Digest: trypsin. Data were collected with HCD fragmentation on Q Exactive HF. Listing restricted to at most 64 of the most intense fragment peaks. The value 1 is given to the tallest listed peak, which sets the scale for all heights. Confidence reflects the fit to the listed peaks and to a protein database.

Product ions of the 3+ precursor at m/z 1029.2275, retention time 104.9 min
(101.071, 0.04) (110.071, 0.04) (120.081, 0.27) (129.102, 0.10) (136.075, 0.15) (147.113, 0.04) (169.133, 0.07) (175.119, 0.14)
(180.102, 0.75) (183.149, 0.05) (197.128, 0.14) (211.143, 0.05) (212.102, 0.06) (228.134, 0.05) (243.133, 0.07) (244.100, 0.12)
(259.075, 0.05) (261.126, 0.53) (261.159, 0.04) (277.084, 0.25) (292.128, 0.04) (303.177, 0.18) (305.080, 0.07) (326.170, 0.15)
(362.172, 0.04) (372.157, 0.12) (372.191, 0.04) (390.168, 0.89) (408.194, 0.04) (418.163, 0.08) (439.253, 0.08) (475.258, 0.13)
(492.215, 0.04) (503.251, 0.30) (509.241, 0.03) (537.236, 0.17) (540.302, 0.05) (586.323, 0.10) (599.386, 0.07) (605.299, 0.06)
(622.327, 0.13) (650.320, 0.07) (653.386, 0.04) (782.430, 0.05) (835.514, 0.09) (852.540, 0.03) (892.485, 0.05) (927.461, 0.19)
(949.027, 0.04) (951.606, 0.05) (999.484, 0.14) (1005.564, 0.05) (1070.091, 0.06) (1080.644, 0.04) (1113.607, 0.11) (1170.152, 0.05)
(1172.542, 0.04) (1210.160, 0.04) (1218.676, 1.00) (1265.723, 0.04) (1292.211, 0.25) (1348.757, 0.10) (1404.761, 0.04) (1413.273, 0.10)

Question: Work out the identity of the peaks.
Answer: imm(F) 120.081 | y1 175.119 | int(PL-CO) 183.149 | b2-CH4SO 197.128 | int(PL) 211.143 | int(EL) 243.133 | int(M[Oxidation]E-H2O) 259.075 | b2 261.126 | int(LF) 261.159 | int(M[Oxidation]E) 277.084 | b3-CH4SO 326.170 | a3 362.172 | b3-H2O 372.157 | b3 390.168 | b4-CH4SO 439.253 | a4 475.258 | b4 503.251 | int(M[Oxidation]ELF) 537.236 | int(PLSEL) 540.302 | b5-CH4SO 586.323 | y5 599.386 | a5 622.327 | b5 650.320 | int(PLSELI) 653.386 | y7-NH3 835.514 | y7 852.540 | y15(2+) 892.485 | y16(2+) 949.027 | y8 951.606 | y17(2+) 1005.564 | y18(2+) 1070.091 | y9 1080.644 | y19(2+) 1113.607 | y20(2+) 1170.152 | y21-NH3(2+) 1210.160 | y21(2+) 1218.676 | y11 1265.723 | y22(2+) 1292.211 | y23(2+) 1348.757 | y24-NH3(2+) 1404.761 | y24(2+) 1413.273

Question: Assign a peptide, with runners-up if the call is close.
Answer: LM[Oxidation]ELFPLSELIEFLEANEVPRPITLR (very high)

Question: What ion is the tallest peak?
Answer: At m/z 1218.676: y21(2+), corresponding to the last 21 residues (PLSELIEFLEANEVPRPITLR), charge 2+.

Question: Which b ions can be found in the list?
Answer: b2, b3, b4 and b5.